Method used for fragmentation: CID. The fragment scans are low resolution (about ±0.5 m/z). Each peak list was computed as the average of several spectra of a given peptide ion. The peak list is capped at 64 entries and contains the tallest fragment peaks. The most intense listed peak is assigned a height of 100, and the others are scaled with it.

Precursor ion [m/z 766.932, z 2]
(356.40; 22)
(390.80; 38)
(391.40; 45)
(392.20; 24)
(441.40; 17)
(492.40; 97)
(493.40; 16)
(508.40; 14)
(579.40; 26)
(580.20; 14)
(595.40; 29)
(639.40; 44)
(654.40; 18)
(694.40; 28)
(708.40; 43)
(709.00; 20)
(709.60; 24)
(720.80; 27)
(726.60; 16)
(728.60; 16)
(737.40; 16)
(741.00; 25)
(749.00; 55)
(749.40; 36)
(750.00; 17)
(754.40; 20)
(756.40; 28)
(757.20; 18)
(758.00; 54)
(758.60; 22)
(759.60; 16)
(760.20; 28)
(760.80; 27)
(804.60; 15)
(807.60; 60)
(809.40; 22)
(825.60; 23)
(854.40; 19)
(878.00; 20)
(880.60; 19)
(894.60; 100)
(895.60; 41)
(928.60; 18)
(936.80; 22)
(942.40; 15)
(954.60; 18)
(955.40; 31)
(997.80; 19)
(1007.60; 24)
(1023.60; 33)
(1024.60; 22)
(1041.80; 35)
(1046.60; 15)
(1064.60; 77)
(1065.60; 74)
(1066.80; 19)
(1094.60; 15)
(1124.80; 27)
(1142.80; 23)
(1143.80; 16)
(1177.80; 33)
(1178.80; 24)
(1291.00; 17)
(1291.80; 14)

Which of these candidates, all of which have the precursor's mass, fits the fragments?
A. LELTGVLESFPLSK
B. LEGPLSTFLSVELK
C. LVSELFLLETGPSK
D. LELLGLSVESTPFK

D

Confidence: near certain
Identified fragments: 356.40 -> b3 | 391.40 -> y3 | 441.40 -> a4 | 492.40 -> y4 | 493.40 -> y4 13C | 508.40 -> b5-18 | 579.40 -> y5 | 639.40 -> b6 | 708.40 -> y6 | 726.60 -> b7 | 758.00 -> prec-18^2 | 807.60 -> y7 | 825.60 -> b8 | 894.60 -> y8 | 895.60 -> y8 13C | 954.60 -> b9 | 1007.60 -> y9 | 1023.60 -> b10-18 | 1024.60 -> b10-18 13C | 1041.80 -> b10 | 1064.60 -> y10 | 1124.80 -> b11-18 | 1142.80 -> b11 | 1143.80 -> b11 13C | 1177.80 -> y11 | 1178.80 -> y11 13C | 1291.00 -> y12 | 1291.80 -> y12 13C